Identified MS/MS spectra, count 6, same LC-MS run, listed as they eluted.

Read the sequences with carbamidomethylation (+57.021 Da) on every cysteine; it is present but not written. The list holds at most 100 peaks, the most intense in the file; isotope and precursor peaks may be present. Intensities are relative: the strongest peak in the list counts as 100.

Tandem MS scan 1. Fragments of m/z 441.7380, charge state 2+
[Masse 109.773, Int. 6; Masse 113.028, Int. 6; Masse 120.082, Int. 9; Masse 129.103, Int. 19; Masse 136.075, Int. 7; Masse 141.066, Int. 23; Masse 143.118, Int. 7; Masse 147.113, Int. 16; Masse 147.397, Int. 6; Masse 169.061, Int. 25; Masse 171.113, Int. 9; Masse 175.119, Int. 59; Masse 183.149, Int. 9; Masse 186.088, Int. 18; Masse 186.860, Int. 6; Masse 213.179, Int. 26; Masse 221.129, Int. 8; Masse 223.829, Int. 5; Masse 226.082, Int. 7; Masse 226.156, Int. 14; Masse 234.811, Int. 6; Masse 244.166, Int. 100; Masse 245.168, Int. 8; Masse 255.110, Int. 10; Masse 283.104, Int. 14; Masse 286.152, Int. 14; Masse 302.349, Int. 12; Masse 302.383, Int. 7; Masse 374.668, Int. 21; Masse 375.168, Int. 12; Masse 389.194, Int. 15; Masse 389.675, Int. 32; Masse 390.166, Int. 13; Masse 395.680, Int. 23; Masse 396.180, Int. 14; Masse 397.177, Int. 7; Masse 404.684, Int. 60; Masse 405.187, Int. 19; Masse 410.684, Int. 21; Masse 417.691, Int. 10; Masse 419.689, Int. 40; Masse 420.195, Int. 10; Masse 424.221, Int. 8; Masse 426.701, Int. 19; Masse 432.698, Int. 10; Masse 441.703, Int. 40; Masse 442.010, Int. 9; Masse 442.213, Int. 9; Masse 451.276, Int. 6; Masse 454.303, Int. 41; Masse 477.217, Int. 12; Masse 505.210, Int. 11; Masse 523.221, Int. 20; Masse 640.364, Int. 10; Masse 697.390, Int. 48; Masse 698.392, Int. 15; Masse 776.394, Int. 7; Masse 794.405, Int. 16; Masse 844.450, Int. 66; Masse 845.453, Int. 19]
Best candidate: ANGGEPLPK
Estimated probability: 99%
PTMs: none; Mass error: +0.9 ppm
Ion assignments:
244.17: y2
697.39: y7
454.30: y4
169.06: b2-NH3
129.10: y1-H2O
186.09: b2
147.11: y1
794.41: y8-NH3
698.39: y7 13C
226.16: y2-H2O
283.10: b4-NH3
640.36: y6
245.17: y2 13C
226.08: b3-NH3

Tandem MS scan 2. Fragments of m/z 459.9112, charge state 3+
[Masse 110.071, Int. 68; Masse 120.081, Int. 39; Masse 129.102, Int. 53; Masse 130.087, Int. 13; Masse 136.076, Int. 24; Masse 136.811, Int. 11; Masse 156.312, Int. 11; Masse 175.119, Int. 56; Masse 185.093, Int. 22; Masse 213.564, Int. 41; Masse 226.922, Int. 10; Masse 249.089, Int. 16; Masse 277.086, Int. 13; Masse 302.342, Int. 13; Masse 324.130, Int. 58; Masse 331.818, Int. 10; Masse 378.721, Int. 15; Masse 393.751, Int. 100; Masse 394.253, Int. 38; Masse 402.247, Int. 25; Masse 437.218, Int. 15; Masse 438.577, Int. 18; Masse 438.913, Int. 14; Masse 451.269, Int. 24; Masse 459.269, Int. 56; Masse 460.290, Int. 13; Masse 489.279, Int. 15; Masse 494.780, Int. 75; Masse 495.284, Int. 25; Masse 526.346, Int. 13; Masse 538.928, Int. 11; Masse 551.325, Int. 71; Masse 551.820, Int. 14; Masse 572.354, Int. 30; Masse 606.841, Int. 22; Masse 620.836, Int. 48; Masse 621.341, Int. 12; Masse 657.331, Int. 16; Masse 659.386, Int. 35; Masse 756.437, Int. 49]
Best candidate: M[Oxidation]ELSDGSVVIRR
Estimated probability: 90%
PTMs: oxidation on M1; Mass error: +2.6 ppm
Ion assignments:
393.75: y7²⁺
494.78: y9²⁺
551.33: y10²⁺
175.12: y1
394.25: y7²⁺ 13C
495.28: y9²⁺ 13C
451.27: y8²⁺
606.84: y11-H2O²⁺
438.58: p-CH4SO³⁺
249.09: a2
438.91: p-CH4SO³⁺ 13C
277.09: b2
526.35: y4-NH3

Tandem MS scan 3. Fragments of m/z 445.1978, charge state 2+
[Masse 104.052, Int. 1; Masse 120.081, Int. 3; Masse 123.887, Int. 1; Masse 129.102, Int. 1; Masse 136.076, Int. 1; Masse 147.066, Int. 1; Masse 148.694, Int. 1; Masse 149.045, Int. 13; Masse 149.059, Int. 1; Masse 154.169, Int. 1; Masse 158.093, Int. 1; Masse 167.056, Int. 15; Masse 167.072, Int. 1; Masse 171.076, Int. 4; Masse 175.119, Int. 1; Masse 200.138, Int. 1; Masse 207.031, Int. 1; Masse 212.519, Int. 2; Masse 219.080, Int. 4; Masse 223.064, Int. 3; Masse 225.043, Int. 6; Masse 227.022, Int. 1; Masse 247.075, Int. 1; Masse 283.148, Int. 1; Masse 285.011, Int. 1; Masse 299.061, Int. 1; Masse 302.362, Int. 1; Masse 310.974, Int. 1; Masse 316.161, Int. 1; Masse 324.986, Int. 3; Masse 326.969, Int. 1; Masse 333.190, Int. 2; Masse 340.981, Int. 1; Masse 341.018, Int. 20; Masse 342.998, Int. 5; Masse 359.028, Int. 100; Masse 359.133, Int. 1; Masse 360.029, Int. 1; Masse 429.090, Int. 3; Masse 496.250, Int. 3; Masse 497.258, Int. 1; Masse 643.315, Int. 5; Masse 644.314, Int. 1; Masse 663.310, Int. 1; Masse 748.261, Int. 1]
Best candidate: DMFYSAR
Estimated probability: 90%
PTMs: none; Mass error: +1.2 ppm
Ion assignments:
643.32: y5
219.08: a2
496.25: y4
120.08: imm F
333.19: y3
175.12: y1
247.08: b2
316.16: y3-NH3
644.31: y5 13C
158.09: y1-NH3
497.26: y4 13C
136.08: imm Y
104.05: imm M

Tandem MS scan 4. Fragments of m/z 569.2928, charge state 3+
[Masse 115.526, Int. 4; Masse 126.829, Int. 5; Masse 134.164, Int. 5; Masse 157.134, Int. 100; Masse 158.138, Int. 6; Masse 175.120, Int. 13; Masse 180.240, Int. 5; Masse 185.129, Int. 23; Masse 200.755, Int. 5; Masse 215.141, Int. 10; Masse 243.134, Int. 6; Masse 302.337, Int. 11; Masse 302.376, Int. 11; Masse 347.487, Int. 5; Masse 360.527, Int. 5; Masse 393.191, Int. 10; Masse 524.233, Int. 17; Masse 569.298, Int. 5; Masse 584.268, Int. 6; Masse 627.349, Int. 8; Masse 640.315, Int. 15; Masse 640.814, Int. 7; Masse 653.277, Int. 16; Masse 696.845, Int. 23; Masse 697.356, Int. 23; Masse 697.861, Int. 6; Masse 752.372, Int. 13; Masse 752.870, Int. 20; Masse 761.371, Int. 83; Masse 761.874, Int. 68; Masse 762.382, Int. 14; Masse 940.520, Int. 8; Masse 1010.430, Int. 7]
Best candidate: AIEILRDEIEMSMR
Estimated probability: 99%
PTMs: none; Mass error: +1.6 ppm
Ion assignments:
157.13: a2
761.37: y12²⁺
761.87: y12²⁺ 13C
696.85: y11²⁺
185.13: b2
752.87: y12-NH3²⁺
524.23: y4
653.28: y5
640.32: y10²⁺
762.38: y12²⁺ 13C2
752.37: y12-H2O²⁺
175.12: y1
393.19: y3
215.14: int. IE-CO
940.52: b8
1010.43: y8
640.81: y10²⁺ 13C
243.13: int. IE
158.14: a2 13C
569.30: p³⁺

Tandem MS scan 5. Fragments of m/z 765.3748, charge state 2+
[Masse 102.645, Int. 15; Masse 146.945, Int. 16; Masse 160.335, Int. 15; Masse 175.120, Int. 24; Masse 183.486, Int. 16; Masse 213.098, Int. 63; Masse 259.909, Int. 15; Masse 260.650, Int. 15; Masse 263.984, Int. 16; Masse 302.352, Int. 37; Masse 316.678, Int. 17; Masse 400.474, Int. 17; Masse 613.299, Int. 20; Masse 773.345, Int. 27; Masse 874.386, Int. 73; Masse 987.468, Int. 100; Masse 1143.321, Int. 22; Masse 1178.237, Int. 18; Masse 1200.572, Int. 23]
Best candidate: ESLNVLTCYFQR
Estimated probability: 99%
PTMs: only the fixed ones; Mass error: +0.4 ppm
Ion assignments:
987.47: y7
874.39: y6
773.35: y5
175.12: y1
1200.57: y9
613.30: y4

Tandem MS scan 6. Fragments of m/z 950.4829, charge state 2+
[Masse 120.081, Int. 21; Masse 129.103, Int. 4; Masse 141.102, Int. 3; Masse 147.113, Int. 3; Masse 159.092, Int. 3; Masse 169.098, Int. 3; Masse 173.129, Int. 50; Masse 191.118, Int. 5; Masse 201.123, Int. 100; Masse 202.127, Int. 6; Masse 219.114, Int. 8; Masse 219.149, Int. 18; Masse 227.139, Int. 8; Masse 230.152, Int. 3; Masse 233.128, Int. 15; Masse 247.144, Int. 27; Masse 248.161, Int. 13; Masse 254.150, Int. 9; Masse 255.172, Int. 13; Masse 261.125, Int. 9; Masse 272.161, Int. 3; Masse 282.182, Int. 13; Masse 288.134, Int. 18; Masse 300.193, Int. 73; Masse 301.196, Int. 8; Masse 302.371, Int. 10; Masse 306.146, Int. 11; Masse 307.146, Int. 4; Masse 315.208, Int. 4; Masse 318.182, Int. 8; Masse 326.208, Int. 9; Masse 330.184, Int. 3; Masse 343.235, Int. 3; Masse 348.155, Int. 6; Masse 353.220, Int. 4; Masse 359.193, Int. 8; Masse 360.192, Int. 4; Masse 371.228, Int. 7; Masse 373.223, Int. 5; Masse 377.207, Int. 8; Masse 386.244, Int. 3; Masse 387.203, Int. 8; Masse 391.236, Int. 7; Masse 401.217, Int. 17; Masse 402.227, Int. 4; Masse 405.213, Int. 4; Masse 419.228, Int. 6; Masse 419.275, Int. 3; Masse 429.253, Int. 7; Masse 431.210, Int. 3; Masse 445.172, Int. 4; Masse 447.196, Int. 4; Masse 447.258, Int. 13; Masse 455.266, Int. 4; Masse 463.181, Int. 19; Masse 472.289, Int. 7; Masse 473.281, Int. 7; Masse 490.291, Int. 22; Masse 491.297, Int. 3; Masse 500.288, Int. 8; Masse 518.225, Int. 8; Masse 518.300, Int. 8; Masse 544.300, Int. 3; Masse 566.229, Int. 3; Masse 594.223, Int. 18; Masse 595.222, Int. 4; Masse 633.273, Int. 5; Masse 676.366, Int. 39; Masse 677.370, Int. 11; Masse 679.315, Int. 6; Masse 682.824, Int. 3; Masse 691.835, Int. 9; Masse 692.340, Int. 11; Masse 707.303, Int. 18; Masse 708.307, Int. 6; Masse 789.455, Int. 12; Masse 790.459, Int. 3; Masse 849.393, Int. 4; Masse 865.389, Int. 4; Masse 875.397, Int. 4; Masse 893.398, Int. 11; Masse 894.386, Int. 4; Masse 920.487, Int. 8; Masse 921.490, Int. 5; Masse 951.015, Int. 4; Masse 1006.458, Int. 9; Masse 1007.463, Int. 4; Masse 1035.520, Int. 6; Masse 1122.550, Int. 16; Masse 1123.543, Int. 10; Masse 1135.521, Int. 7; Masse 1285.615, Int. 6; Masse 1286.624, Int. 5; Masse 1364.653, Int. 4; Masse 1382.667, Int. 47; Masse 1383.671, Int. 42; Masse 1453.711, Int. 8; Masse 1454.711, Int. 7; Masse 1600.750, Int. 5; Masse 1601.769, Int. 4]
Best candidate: SLVFAPYSDMIWLETK
Estimated probability: 99%
PTMs: none; Mass error: +1.3 ppm
Ion assignments:
201.12: b2
300.19: b3
173.13: a2
1382.67: y11
1383.67: y11 13C
676.37: y5
247.14: int. VF
490.29: y4
120.08: imm F
463.18: int. PYSD
707.30: int. PYSDMI
594.22: int. PYSDM
219.15: int. VF-CO
1122.55: y9
233.13: int. PY-CO
248.16: y2
447.26: b4
282.18: b3-H2O
789.46: y6
677.37: y5 13C
692.34: y11²⁺ 13C
261.13: int. PY
691.84: y11²⁺
219.11: int. FA
920.49: y7
359.19: y3-H2O
377.21: y3
318.18: int. VFA
1453.71: y12
500.29: b5-H2O
518.30: b5
301.20: b3 13C
1454.71: y12 13C
429.25: b4-H2O
1035.52: y8
348.16: int. PYS
202.13: b2 13C
1285.62: y10
708.31: int. PYSDMI 13C
191.12: int. FA-CO
1286.62: y10 13C
921.49: y7 13C
1600.75: y13
360.19: y3-H2O 13C
129.10: y1-H2O
595.22: int. PYSDM 13C
1364.65: y11-H2O
159.09: imm W
141.10: int. AP-CO
790.46: y6 13C
147.11: y1
431.21: int. MIW
230.15: y2-H2O
491.30: y4 13C
682.82: y11-H2O²⁺
169.10: int. AP

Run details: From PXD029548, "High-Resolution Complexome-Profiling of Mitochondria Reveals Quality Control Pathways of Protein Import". In terms of species, the sample is from Saccharomyces cerevisiae. Complexome profiling of yeast mitochondria: digitonin-solubilised mitochondrial protein assemblies were separated by blue native gel electrophoresis, the gel lane was cryo-sliced into 0.3 mm slices and each slice was analysed by quantitative LC-MS to build abundance-mass profiles for the mitochondrial proteome. The profiles were used to find assemblies and quality-control factors at the protein import gate. Proteolysis was carried out with trypsin. Which instrument? Orbitrap Exploris 480.